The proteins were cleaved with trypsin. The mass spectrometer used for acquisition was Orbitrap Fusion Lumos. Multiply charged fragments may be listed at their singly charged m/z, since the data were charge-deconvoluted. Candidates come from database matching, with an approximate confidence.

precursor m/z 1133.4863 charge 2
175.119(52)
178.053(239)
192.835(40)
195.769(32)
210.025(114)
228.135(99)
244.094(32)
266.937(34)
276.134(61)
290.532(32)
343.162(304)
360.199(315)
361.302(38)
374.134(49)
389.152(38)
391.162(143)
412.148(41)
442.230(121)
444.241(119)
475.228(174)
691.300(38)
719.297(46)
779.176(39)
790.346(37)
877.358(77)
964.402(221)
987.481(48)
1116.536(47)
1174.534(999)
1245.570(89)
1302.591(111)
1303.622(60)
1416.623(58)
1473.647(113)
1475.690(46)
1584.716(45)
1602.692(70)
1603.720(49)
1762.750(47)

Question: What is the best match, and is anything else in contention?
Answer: FQDLC(+57.02)EGNGAPLSSAEDN(+0.98)GQR [confident]

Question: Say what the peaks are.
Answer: 1174.534 [y11]; 360.199 [y3]; 964.402 [y9]; 475.228 [y4]; 391.162 [b3]; 1473.647 [y15]; 1302.591 [b12]; 1245.570 [y12]; 877.358 [y8]; 1602.692 [y16]; 276.134 [b2]; 1416.623 [y14]; 175.119 [y1]; 374.134 [b3-NH3]; 1762.750 [y17]; 719.297 [y6]; 1584.716 [y16-H2O]; 389.152 [internal DLC(+57.02)]; 790.346 [y7]; 244.094 [internal QD]

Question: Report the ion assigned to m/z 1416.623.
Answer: m/z 1416.623, ion y14, the last 14 residues (NGAPLSSAEDNGQR), charge 1+.

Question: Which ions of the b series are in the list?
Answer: b2, b3 and b12.